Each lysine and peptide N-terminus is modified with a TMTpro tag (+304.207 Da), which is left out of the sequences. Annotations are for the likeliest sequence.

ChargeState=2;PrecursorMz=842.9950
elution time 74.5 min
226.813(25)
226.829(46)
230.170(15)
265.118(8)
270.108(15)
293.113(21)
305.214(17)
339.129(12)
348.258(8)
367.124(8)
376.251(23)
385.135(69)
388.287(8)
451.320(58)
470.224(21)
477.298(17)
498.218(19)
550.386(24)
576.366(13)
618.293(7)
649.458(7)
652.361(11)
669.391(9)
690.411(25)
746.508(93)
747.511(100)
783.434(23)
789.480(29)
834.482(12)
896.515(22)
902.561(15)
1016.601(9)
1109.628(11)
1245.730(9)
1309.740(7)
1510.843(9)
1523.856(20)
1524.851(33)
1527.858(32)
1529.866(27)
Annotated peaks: 305.214 is cleaved tag | 348.258 is a1 | 376.251 is b1 | 451.320 is y1 | 477.298 is b2 | 576.366 is b3 | 652.361 is y2-17 | 669.391 is y2 | 690.411 is b4 | 783.434 is y3 | 789.480 is b5 | 834.482 is precursor-17^2 | 896.515 is y4 | 902.561 is b6 | 1016.601 is b7 | 1109.628 is y6 | 1309.740 is y8
Leading candidate: ATVNVLNW[Dioxidation]K (prob. 90%)
Modifications: dioxidation on W8 | Formula: C64[13C]14H127N15[15N]4O21 | Calculated mass: 1683.9805 Da | Bond coverage: 8 of 8 | From protein: Large ribosomal subunit protein uL4 (rplD, P61061) | Organism: Bdellovibrio bacteriovorus | Precursor neutral mass: 1683.975 Da | Stretches of unproven order: none

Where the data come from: Protease for the digest: trypsin. Instrument | Orbitrap Fusion Lumos.